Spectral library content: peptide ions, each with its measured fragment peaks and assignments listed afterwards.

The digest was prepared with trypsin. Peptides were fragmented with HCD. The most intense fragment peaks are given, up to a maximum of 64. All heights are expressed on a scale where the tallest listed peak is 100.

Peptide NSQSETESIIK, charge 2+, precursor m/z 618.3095
110.072 ... 36 | 115.051 ... 11 | 120.081 ... 7 | 129.067 ... 15 | 129.103 ... 65 <y1-H2O+>
130.087 ... 36 <y1-NH3+> | 136.077 ... 12 | 147.114 ... 68 <y1+> | 157.061 ... 26 | 158.093 ... 7
173.129 ... 11 <int(SI-CO)> | 174.088 ... 43 <a2+> | 175.120 ... 30 | 181.061 ... 9 | 185.056 ... 8 <b2-NH3+>
198.088 ... 10 <int(SQ-H2O)> | 199.072 ... 12 <int(SE-H2O)> | 199.181 ... 31 <int(II-CO)> | 201.124 ... 8 <int(SI)> | 202.083 ... 36 <b2+>
216.099 ... 25 <int(SQ)> | 217.082 ... 7 <int(SE)> | 226.083 ... 6 | 227.176 ... 7 <int(II)> | 258.144 ... 7
260.198 ... 39 <y2+> | 270.145 ... 8 | 278.077 ... 8 | 295.104 ... 12 | 296.087 ... 6
300.119 ... 8 <int(SET-H2O)> | 312.128 ... 15 | 313.114 ... 16 <b3-NH3+> | 317.217 ... 7 | 318.130 ... 8 <int(SET)>
330.138 ... 12 | 373.283 ... 9 <y3+> | 375.234 ... 13 | 413.203 ... 7 | 418.262 ... 8
429.164 ... 13 | 432.251 ... 10 | 460.315 ... 28 <y4+> | 498.185 ... 6 | 508.768 ... 18 <y9-H2O++>
509.262 ... 8 <y9-NH3++> | 516.193 ... 10 | 589.361 ... 14 <y5+> | 600.307 ... 8 | 601.292 ... 13
611.269 ... 9 | 616.343 ... 28 | 620.354 ... 100 | 629.279 ... 12 | 647.282 ... 10
690.408 ... 37 <y6+> | 801.427 ... 7 | 819.448 ... 29 <y7+> | 850.405 ... 6 | 888.466 ... 9 <y8-H2O+>
906.483 ... 87 <y8+> | 1017.517 ... 21 <y9-NH3+> | 1034.540 ... 13 <y9+> | 1131.559 ... 17
Assignment confidence: 0.99

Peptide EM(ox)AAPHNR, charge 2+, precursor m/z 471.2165
110.072 ... 38 <imm(H)> | 112.088 ... 18 <imm(R-NH3)> | 115.087 ... 12 | 115.123 ... 9 | 129.103 ... 89
130.087 ... 15 | 136.077 ... 17 | 143.118 ... 8 | 147.114 ... 21 | 151.085 ... 7
158.093 ... 13 <y1-NH3+> | 167.082 ... 16 | 175.120 ... 74 <y1+> | 185.093 ... 8 | 195.078 ... 11
196.061 ... 11 | 204.135 ... 12 | 209.105 ... 7 | 213.088 ... 16 <b2-CH4SO+> | 226.121 ... 7
226.468 ... 11 | 228.136 ... 7 | 259.076 ... 30 <b2-H2O+> | 262.142 ... 33 <y4++> | 271.178 ... 8
271.215 ... 15 | 277.086 ... 9 <b2+> | 288.204 ... 53 | 289.163 ... 7 <y2+> | 330.112 ... 38 <b3-H2O+>
338.183 ... 7 | 348.124 ... 10 <b3+> | 348.211 ... 8 | 363.216 ... 14 | 406.185 ... 8
406.685 ... 9 | 417.249 ... 9 | 421.214 ... 7 | 426.225 ... 9 <y3+> | 430.222 ... 7
448.752 ... 7 | 457.263 ... 29 | 461.229 ... 6 | 461.726 ... 8 | 462.232 ... 9
462.715 ... 7 | 464.273 ... 12 | 506.248 ... 10 <y4-NH3+> | 523.276 ... 100 <y4+> | 523.374 ... 7
546.292 ... 16 | 594.318 ... 18 <y5+> | 656.339 ... 9 | 657.356 ... 33 | 665.347 ... 33 <y6+>
672.308 ... 8 | 674.346 ... 61 | 695.411 ... 9 | 725.423 ... 12 | 743.069 ... 8
789.377 ... 9 | 802.441 ... 78 | 812.423 ... 7 | 917.500 ... 40
Assignment confidence: 0.99

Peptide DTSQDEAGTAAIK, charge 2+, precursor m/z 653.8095
110.072 ... 6 | 126.056 ... 7 | 129.103 ... 24 <y1-H2O+> | 130.087 ... 18 <y1-NH3+> | 136.076 ... 16
141.066 ... 7 | 144.066 ... 57 | 147.113 ... 43 <y1+> | 153.067 ... 7 | 169.062 ... 8
171.078 ... 12 | 175.120 ... 15 | 181.062 ... 13 | 186.088 ... 36 | 189.088 ... 84 <a2+>
198.088 ... 9 <int(SQ-H2O)> | 199.072 ... 53 <b2-H2O+> | 216.099 ... 45 <int(SQ)> | 217.082 ... 57 <b2+> | 226.457 ... 7
244.094 ... 7 <int(QD)> | 245.077 ... 6 <int(DE)> | 258.110 ... 10 <int(EAG)> | 260.198 ... 28 <y2+> | 268.094 ... 16
283.143 ... 12 | 286.104 ... 36 <b3-H2O+> | 301.152 ... 19 <int(AGTA)> | 303.132 ... 8 | 314.099 ... 9
316.117 ... 7 <int(DEA)> | 331.127 ... 15 <int(SQD)> | 331.235 ... 24 <y3+> | 354.181 ... 6 | 372.189 ... 10
402.272 ... 20 <y4+> | 441.224 ... 13 | 483.222 ... 7 | 493.254 ... 13 <y10-H2O++> | 503.321 ... 11 <y5+>
513.747 ... 7 | 527.213 ... 7 | 560.343 ... 59 <y6+> | 572.260 ... 13 | 598.249 ... 9
616.260 ... 16 | 631.380 ... 66 <y7+> | 638.245 ... 8 | 671.330 ... 8 | 742.424 ... 12
760.427 ... 41 <y8+> | 800.373 ... 11 | 857.427 ... 8 | 875.450 ... 100 <y9+> | 881.454 ... 9
884.420 ... 6 | 940.435 ... 17 | 941.440 ... 20 | 985.495 ... 6 <y10-H2O+> | 986.486 ... 29 <y10-NH3+>
1003.509 ... 17 <y10+> | 1004.487 ... 8 | 1005.446 ... 9 | 1090.539 ... 27 <y11+>
Assignment confidence: 0.99

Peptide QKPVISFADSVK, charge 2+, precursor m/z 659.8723
110.072 ... 9 | 120.081 ... 7 <imm(F)> | 129.103 ... 100 <y1-H2O+> | 130.087 ... 10 <y1-NH3+> | 136.076 ... 7
143.118 ... 11 | 147.113 ... 18 <y1+> | 169.134 ... 15 | 171.113 ... 11 | 175.120 ... 11
183.114 ... 5 | 185.166 ... 23 | 197.129 ... 15 | 200.140 ... 9 | 201.124 ... 10
213.161 ... 10 | 218.151 ... 3 | 222.124 ... 7 | 223.156 ... 4 | 228.136 ... 4
229.118 ... 11 | 239.151 ... 56 <b2-H2O+> | 240.133 ... 29 <b2-NH3+> | 244.095 ... 4 | 244.166 ... 5
246.157 ... 7 | 254.151 ... 3 | 258.145 ... 3 | 270.182 ... 12 | 276.157 ... 3
303.206 ... 6 | 310.214 ... 5 <int(PVI)> | 333.215 ... 5 <y3+> | 357.177 ... 5 | 448.244 ... 4 <y4+>
492.232 ... 3 | 519.282 ... 6 <y5+> | 531.798 ... 4 <y10++> | 651.378 ... 3 | 662.350 ... 4
666.348 ... 6 <y6+> | 730.381 ... 6 | 733.314 ... 5 | 734.343 ... 4 | 735.383 ... 5
753.381 ... 19 <y7+> | 799.408 ... 4 | 804.350 ... 11 | 817.414 ... 3 | 863.400 ... 5
864.425 ... 5 | 866.465 ... 20 <y8+> | 898.463 ... 3 | 917.439 ... 9 | 934.445 ... 6
951.467 ... 13 | 961.488 ... 4 | 965.534 ... 6 <y9+> | 1044.584 ... 3 <y10-H2O+> | 1046.500 ... 8
1062.587 ... 58 <y10+> | 1088.540 ... 3 | 1107.556 ... 15 | 1145.545 ... 4
Assignment confidence: 0.99